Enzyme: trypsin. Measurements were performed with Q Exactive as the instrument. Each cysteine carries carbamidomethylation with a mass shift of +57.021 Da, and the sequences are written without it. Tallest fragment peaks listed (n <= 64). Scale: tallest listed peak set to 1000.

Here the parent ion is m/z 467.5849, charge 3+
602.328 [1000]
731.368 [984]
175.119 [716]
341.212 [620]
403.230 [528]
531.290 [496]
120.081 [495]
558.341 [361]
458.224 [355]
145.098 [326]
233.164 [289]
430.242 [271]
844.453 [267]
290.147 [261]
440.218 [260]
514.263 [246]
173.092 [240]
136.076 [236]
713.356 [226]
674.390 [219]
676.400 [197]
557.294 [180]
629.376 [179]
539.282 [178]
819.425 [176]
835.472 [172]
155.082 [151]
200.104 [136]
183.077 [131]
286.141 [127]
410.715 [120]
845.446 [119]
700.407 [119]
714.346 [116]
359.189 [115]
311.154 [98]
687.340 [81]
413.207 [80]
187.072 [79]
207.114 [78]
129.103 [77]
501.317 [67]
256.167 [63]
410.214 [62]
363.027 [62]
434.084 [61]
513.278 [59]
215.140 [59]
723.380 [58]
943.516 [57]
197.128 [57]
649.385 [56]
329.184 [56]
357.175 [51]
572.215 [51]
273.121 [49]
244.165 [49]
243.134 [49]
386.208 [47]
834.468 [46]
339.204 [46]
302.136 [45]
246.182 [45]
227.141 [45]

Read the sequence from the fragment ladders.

The neutral mass of the precursor (m/z 467.5849, 3+) is 1399.733 Da.

With water plus a proton (19.018) as the starting point, the y ladder from the C-terminus reads:
y1 175.119: +156.101 = R
y2 290.147: +115.028 = D
y3 403.230: +113.083 = L/I
y4 531.290: +128.060 = Q
y5 602.328: +71.038 = A
y6 731.368: +129.040 = E
y7 844.453: +113.085 = L/I
y8 943.516: +99.063 = V
MH+ minus the last y ion: 457.22 = an unresolved gap

b fragments, read from the N-terminus, starting with one proton (1.007):
b2 173.092: +172.085 = a gap that could be A + T
b3 302.136: +129.044 = E
b? 458.224: +156.088 = a gap that could be R, or G + V
b? 557.294: +99.070 = V

Combined: (172.085 Da)E(156.088 Da)VLEAQLDR. These steps give only the mass of each gap. I and L are not distinguished.

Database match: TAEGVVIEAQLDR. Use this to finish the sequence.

The gap of 172.085 is TA, calculated 172.085.
The gap of 156.088 is GV, calculated 156.090.
Its calculated mass is 1399.731 Da, and the precursor gives 1399.733.

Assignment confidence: 99%
What each peak is: 175.119 -> y1, 290.147 -> y2, 403.230 -> y3, 531.290 -> y4, 602.328 -> y5, 731.368 -> y6, 844.453 -> y7, 943.516 -> y8, 173.092 -> b2, 302.136 -> b3, 458.224 -> b5, 557.294 -> b6, 273.121 -> y2-NH3, 386.208 -> y3-NH3, 513.278 -> y4-H2O, 514.263 -> y4-NH3, 713.356 -> y6-H2O, 714.346 -> y6-NH3, 155.082 -> b2-H2O, 440.218 -> b5-H2O, 539.282 -> b6-H2O, 145.098 -> a2, 187.072 -> int(EG), 200.104 -> int(AQ), 215.140 -> int(IE-CO), 243.134 -> int(IE), 256.167 -> int(GVV), 286.141 -> int(EGV), 357.175 -> int(QLD)